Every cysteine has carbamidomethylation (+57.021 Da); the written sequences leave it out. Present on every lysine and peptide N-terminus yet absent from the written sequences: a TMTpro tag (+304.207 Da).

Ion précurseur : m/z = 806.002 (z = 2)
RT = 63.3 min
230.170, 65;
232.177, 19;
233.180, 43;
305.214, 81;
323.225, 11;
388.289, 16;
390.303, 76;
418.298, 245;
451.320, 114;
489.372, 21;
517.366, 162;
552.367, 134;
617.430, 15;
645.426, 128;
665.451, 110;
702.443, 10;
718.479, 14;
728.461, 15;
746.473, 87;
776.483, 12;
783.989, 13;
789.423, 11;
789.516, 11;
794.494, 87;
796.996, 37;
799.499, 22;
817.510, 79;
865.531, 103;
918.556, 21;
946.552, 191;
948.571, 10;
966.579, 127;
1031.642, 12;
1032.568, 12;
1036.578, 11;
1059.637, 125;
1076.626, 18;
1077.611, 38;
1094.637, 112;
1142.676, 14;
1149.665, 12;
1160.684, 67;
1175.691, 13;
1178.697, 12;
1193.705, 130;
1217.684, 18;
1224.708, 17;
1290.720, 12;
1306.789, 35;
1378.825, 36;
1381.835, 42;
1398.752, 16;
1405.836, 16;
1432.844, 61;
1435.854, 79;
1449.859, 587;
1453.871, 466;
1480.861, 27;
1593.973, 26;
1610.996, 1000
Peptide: LVQTAELTK [high]
Calculated mass: 1609.9900 Da; Share of listed intensity explained: 67%; Bond coverage: 8 of 8; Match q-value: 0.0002; Precursor neutral mass: 1609.989 Da; Order not fixed by the main ion series: none
Fragment matches: 451.320 [y1 +K], 552.367 [y2 +T], 665.451 [y3 +L], 794.494 [y4 +E], 865.531 [y5 +A], 966.579 [y6 +T], 1094.637 [y7 +Q], 1193.705 [y8 +V], 418.298 [b1 +L], 517.366 [b2 +V], 645.426 [b3 +Q], 746.473 [b4 +T], 817.510 [b5 +A], 946.552 [b6 +E], 1059.637 [b7 +L], 1160.684 [b8 +T], 776.483 [y4-H2O], 948.571 [y6-H2O], 1076.626 [y7-H2O], 1077.611 [y7-NH3], 1175.691 [y8-H2O], 728.461 [b4-H2O], 799.499 [b5-H2O], 1142.676 [b8-H2O], 390.303 [a1], 489.372 [a2], 617.430 [a3], 718.479 [a4], 789.516 [a5], 918.556 [a6], 1031.642 [a7], 796.996 [precursor-H2O++], 1610.996 [precursor], 305.214 [whole tag]

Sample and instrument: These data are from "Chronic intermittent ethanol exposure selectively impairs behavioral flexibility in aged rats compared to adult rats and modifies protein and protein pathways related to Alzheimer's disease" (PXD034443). The sample originates from Rattus norvegicus. Recorded for this sample: material: hippocampus; time: aged (70 weeks old at start); tmt mix: ethanol gavage and water gavage rats; fraction: 10. Proteolytic enzyme: trypsin. Mass spectrometer used: Q Exactive HF.